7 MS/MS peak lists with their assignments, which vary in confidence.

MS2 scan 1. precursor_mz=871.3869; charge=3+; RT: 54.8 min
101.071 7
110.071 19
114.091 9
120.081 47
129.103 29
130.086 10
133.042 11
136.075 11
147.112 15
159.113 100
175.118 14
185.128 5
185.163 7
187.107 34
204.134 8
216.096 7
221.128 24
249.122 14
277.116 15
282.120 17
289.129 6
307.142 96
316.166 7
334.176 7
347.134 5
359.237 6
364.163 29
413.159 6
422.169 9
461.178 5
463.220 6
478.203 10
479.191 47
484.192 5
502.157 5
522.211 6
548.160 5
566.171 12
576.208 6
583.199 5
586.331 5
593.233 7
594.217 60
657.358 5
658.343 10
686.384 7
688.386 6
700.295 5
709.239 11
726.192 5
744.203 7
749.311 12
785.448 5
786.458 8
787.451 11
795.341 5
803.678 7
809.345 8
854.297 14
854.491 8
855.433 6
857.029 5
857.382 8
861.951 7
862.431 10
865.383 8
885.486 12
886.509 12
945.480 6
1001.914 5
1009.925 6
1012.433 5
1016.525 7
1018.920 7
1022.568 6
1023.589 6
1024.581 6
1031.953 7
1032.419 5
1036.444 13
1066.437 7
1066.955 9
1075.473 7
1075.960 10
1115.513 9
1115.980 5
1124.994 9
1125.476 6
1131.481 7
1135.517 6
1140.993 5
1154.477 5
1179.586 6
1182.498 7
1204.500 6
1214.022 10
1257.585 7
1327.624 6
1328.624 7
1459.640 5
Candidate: SVFELTQQHHHDHLIC(cam)LDC(cam)GK with a calcium ion in place of two protons (+37.947 Da) (unlocalised)
Reliability: 90%
Peak annotations: 159.113 a(2), 479.191 y(4), 120.081 immonium F, 187.107 b(2), 364.163 y(3), 129.103 y(1)-H2O, 110.071 immonium H, 147.112 y(1), 749.311 b(12)^2, 133.042 immonium C(cam), 130.086 y(1)-NH3, 1124.994 b(18)^2, 1066.955 y(17)-NH3^2, 865.383 y(7), 204.134 y(2), 101.071 immonium Q, 1131.481 y(18)-NH3^2, 1018.920 y(16)^2, 1328.624 b(11)-NH3 iso1, 334.176 b(3), 1075.473 y(17)^2, 316.166 b(3)-H2O, 1009.925 y(16)-H2O^2, 1327.624 b(11)-NH3, 463.220 b(4), 347.134 y(3)-NH3, 461.178 y(4)-H2O, 1115.980 b(18)-H2O^2

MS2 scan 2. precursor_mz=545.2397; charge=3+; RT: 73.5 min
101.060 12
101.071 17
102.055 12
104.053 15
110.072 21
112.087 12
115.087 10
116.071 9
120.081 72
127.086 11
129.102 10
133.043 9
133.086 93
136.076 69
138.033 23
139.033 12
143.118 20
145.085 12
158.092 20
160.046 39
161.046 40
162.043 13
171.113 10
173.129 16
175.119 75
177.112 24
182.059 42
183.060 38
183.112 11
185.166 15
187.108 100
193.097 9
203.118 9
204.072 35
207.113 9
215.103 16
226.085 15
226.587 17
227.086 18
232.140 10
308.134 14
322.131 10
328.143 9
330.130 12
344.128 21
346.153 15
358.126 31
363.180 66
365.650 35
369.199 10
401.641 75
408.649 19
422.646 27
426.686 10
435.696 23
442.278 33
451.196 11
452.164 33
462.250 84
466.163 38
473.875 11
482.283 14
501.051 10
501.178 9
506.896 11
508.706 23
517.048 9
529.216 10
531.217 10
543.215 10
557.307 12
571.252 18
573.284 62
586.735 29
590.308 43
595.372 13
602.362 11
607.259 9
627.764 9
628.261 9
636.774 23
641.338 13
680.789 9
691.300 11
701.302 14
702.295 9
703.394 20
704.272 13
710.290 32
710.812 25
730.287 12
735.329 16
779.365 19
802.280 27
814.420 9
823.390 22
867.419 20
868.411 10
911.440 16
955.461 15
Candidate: DVFMGVDELQVGMR and a calcium ion in place of two protons (+37.947 Da), position not fixed by the fragments
Reliability: 90%
Peak annotations: 187.108 a(2), 462.250 y(4), 175.119 y(1), 120.081 immonium F, 363.180 y(3), 573.284 y(5)-NH3, 590.308 y(5), 802.280 b(7), 636.774 y(11)^2, 703.394 y(6), 158.092 y(1)-NH3, 571.252 y(10)^2, 101.071 immonium Q, 215.103 b(2), 104.053 immonium M, 346.153 y(3)-NH3, 701.302 y(12)-H2O^2, 112.087 immonium R-NH3, 102.055 immonium E, 506.896 y(13)^3, 473.875 y(12)^3, 814.420 y(7)-H2O, 628.261 y(11)-NH3^2, 627.764 y(11)-H2O^2

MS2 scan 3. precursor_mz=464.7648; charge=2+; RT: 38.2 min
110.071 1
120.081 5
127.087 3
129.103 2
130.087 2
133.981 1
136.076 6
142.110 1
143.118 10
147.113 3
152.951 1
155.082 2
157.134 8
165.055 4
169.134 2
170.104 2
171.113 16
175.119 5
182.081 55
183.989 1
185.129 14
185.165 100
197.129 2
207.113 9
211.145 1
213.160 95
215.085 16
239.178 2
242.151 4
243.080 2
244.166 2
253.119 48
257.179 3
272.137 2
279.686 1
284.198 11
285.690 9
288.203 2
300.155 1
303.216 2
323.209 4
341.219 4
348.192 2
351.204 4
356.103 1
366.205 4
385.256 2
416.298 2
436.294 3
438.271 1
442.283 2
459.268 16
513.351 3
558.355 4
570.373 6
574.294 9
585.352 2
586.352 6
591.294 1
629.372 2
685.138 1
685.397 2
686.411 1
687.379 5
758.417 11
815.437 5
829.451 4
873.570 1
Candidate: VAALN(deam)GLNR
Reliability: 90%
Molecular formula: C39H69N13O13 | Bond coverage: 6 of 8 | Order not shown by the fragments: G6-N8
Peak annotations: 171.113 b(2), 459.268 y(4), 758.417 y(7), 143.118 a(2), 574.294 y(5), 175.119 y(1), 687.379 y(6), 829.451 y(8), 242.151 b(3), 272.137 y(2)-NH3

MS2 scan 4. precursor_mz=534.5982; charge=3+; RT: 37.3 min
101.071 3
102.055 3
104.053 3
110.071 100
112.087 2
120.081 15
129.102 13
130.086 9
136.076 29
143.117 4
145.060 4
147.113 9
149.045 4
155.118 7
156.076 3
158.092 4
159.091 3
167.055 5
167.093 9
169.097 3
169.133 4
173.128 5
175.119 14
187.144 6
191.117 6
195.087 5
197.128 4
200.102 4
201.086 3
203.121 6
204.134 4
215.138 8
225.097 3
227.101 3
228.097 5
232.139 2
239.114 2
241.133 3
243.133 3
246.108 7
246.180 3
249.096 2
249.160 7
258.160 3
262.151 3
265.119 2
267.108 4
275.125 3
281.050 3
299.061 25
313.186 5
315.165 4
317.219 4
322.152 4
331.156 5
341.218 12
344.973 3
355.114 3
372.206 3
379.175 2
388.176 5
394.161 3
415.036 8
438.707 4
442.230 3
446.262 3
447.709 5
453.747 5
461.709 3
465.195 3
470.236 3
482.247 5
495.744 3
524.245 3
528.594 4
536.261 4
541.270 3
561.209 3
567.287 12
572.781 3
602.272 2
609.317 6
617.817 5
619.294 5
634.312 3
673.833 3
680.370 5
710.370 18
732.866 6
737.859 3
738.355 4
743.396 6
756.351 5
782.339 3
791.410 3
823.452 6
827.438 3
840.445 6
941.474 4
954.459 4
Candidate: HTEVH(cam)NFIYQTR
Reliability: 50%
Competing matches: HTE(cam)VHNFIYQTR, probability 5%; H(cam)TEVHNFIYQTR, probability 5%
Peak annotations, assuming the first: 110.071 immonium H, 136.076 immonium Y, 120.081 immonium F, 175.119 y(1), 567.287 y(4), 732.866 y(11)^2, 331.156 b(5)^2, 680.370 y(5), 388.176 b(6)^2, 617.817 y(9)^2, 941.474 y(7), 322.152 b(5)-H2O^2, 158.092 y(1)-NH3, 528.594 p-H2O^3, 461.709 b(7)^2, 524.245 internal TEVH(cam), 102.055 immonium E, 827.438 y(6), 673.833 y(10)-NH3^2, 101.071 immonium Q, 112.087 immonium R-NH3, 239.114 b(2), 379.175 b(6)-H2O^2

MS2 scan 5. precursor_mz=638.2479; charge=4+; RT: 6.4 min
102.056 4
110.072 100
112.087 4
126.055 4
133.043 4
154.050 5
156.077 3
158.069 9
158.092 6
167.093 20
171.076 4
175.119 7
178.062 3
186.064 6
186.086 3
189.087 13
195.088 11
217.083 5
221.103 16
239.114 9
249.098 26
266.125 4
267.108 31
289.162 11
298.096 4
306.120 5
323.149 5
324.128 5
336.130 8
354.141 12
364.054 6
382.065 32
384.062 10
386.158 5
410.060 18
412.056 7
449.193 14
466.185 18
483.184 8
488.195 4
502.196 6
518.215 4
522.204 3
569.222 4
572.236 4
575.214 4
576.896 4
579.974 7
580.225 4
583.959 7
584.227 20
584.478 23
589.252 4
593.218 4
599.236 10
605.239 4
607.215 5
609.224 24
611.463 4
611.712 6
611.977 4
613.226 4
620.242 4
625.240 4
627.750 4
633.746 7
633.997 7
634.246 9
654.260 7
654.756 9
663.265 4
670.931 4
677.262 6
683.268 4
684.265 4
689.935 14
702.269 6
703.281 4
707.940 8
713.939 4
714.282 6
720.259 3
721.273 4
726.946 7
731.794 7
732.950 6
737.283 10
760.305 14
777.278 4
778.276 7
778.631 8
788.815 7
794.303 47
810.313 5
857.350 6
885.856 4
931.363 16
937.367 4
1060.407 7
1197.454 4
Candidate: SEHEHC(cam)GH(cam)GHQHEHGQC(cam)C(cam)GGR
Reliability: 40%
Competing matches: SEHEHC(cam)GHGH(cam)QHEHGQC(cam)C(cam)GGR, probability 25%; SEHEH(cam)C(cam)GHGHQHEHGQC(cam)C(cam)GGR, probability 5%
Peak annotations, assuming the first: 110.072 immonium H, 794.303 y(7), 267.108 internal EH, 249.098 internal EH-H2O, 609.224 y(5), 584.478 y(19)^4 iso1, 584.227 y(19)^4, 167.093 internal GH-CO, 466.185 y(8)^2, 931.363 y(8), 689.935 y(17)^3, 760.305 y(13)^2, 449.193 y(4), 189.087 a(2), 354.141 b(3), 195.088 internal GH, 289.162 y(3), 599.236 y(10)^2, 737.283 y(6), 654.756 y(11)-NH3^2, 634.246 p-NH3^4 iso1, 239.114 internal EH-CO, 336.130 b(3)-H2O, 778.631 y(19)^3, 483.184 b(4), 175.119 y(1), 654.260 y(11)-H2O^2, 731.794 y(12)^2, 633.746 p-H2O^4, 633.997 p-NH3^4, 1060.407 y(9), 857.350 y(14)^2, 677.262 b(11)^2, 732.950 y(18)^3, 158.092 y(1)-NH3, 810.313 b(13)^2, 323.149 internal GHQ, 217.083 b(2), 306.120 internal EHG-H2O, 324.128 internal EHG, 102.056 immonium E, 266.125 internal HQ, 112.087 immonium R-NH3, 620.242 b(5), 133.043 immonium C(cam), 298.096 internal HC(cam), 777.278 y(7)-NH3, 605.239 b(15)^3, 663.265 y(11)^2, 885.856 y(15)^2, 1197.454 y(10), 613.226 b(10)^2, 488.195 y(12)^3, 186.086 internal GQ, 720.259 y(6)-NH3

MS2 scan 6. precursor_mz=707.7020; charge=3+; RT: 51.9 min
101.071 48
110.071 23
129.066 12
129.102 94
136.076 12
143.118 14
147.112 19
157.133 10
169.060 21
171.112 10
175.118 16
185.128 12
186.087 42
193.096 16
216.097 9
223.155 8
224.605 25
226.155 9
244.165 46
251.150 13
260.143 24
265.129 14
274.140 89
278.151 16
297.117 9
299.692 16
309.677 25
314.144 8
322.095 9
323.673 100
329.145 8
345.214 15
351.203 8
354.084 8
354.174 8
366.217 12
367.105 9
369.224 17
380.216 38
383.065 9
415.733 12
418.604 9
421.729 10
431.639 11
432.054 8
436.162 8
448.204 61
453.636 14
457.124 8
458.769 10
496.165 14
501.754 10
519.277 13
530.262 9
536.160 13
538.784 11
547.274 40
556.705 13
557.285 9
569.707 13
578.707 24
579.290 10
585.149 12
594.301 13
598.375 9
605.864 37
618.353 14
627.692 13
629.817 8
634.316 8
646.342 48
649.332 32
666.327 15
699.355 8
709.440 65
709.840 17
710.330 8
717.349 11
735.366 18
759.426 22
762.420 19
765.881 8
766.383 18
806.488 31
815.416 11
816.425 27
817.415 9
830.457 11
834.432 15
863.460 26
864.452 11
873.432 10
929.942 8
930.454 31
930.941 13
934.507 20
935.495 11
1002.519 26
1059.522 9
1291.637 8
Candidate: RN(-nh3)GHVVIAGDGQATLGNTVMK
Reliability: 70%
Peak annotations: 323.673 b(6)^2, 129.102 y(1)-H2O, 274.140 b(5)^2, 448.204 b(4), 101.071 immonium Q, 646.342 b(6), 547.274 b(5), 380.216 b(7)^2, 649.332 y(6), 1002.519 b(10), 863.460 y(8), 224.605 b(4)^2, 260.143 y(2)-H2O, 110.071 immonium H, 759.426 b(7), 934.507 y(9), 762.420 y(7), 147.112 y(1), 278.151 y(2), 519.277 a(5), 594.301 b(12)^2, 415.733 b(8)^2, 830.457 b(8), 501.754 b(10)^2, 530.262 b(11)^2, 216.097 b(4)-NH3^2, 1059.522 b(11), 629.817 b(13)^2, 1291.637 y(13)

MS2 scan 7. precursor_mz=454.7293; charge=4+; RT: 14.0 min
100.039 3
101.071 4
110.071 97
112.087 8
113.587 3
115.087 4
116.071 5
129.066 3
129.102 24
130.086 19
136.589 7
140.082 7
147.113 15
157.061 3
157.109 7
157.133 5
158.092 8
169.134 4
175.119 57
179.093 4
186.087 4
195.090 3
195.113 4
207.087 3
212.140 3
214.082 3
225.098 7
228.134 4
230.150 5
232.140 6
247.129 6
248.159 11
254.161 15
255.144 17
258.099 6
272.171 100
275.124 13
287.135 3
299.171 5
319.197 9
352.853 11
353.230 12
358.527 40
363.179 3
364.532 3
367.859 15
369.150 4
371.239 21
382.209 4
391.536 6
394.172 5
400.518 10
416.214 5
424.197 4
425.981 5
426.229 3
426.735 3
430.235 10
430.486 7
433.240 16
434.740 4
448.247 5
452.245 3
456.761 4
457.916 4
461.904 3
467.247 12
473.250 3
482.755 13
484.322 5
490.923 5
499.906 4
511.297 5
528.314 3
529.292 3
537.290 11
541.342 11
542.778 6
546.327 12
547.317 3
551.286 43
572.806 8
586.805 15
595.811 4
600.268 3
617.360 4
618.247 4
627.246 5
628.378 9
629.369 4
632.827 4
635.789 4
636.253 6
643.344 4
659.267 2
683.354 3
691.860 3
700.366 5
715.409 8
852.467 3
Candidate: RPVTGNNRS(ph)HALNATK
Reliability: 95%
Molecular formula: C71H123N28O26P | Bond coverage: 10 of 15 | Order not shown by the fragments: R1-P2, T4-G5, N6-R8, S9-H10
Peak annotations: 110.071 immonium H, 551.286 b(10)-H3PO4^2, 129.102 y(1)-H2O, 130.086 y(1)-NH3, 433.240 y(4), 254.161 b(2), 586.805 b(11)-H3PO4^2, 147.113 y(1), 482.755 b(9)-H3PO4^2, 546.327 y(5), 353.230 b(3), 248.159 y(2), 430.235 p-H3PO4^4, 400.518 b(10)^3, 319.197 y(3), 112.087 immonium R-NH3, 430.486 p-H3PO4^4 iso1, 448.247 b(8)^2, 700.366 b(13)-H3PO4^2, 511.297 b(5), 230.150 y(2)-H2O, 416.214 y(4)-NH3, 116.071 y(2)-NH3^2, 299.171 b(8)^3, 635.789 b(11)^2, 424.197 b(11)^3, 499.906 b(13)^3, 617.360 y(6), 632.827 y(12)-H3PO4^2, 643.344 b(12)-H3PO4^2, 528.314 y(5)-H2O, 683.354 y(13)-H3PO4^2, 600.268 b(10)^2, 287.135 internal NAT, 529.292 y(5)-NH3

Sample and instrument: Digestion: trypsin. Setup: Q Exactive HF, HCD.